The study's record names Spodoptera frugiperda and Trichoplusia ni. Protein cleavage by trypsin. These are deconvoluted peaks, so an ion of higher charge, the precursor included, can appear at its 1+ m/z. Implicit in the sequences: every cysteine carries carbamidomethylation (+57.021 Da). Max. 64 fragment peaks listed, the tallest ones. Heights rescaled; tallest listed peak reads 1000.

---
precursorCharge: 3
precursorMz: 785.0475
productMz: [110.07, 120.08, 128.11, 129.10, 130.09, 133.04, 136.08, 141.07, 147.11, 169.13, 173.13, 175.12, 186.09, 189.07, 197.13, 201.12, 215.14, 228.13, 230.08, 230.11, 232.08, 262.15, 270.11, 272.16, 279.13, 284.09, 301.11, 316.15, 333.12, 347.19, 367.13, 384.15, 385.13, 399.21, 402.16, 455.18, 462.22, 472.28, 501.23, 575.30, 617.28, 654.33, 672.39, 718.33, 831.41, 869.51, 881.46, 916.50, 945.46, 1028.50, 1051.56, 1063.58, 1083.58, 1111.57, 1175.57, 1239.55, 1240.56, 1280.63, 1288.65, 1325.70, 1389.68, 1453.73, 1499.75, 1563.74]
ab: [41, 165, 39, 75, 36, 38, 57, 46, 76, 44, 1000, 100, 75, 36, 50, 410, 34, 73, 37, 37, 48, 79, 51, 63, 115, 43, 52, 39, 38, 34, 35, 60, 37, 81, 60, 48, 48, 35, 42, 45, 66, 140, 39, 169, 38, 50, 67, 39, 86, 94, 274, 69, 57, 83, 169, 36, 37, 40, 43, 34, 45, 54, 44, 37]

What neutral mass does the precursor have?
Subtract 1.00728 from the m/z and multiply the result by 3: 2352.121 Da.

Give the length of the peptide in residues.
21 amino acid residues.

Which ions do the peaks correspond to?
175.12 (y1 +R) | 262.15 (y2 +S) | 399.21 (y3 +H) | 617.28 (y5 +AM(ox)) | 718.33 (y6 +T) | 831.41 (y7 +I) | 945.46 (y8 +N) | 201.12 (b2 +SI) | 272.16 (b3 +A) | 501.23 (b5 +ND) | 654.33 (y6-CH4SO) | 881.46 (y8-CH4SO) | 1028.50 (y9-CH4SO) | 1175.57 (y10-CH4SO) | 1288.65 (y11-CH4SO) | 1563.74 (y13-H2O) | 173.13 (a2) | 186.09 (AN internal) | 197.13 (TL-H2O internal) | 215.14 (TL internal) | 228.13 (VQ internal) | 230.08 (ND internal) | 230.11 (QT internal) | 301.11 (AND internal) | 402.16 (ANDT internal) | 110.07 (imm(H)) | 120.08 (imm(F))

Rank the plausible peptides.
SIANDTAVQTLFM(ox)NITAM(ox)HSR
Confidence in the match: 99%

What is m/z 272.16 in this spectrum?
It is b3 at m/z 272.16: the first 3 residues (SIA), charge 1+.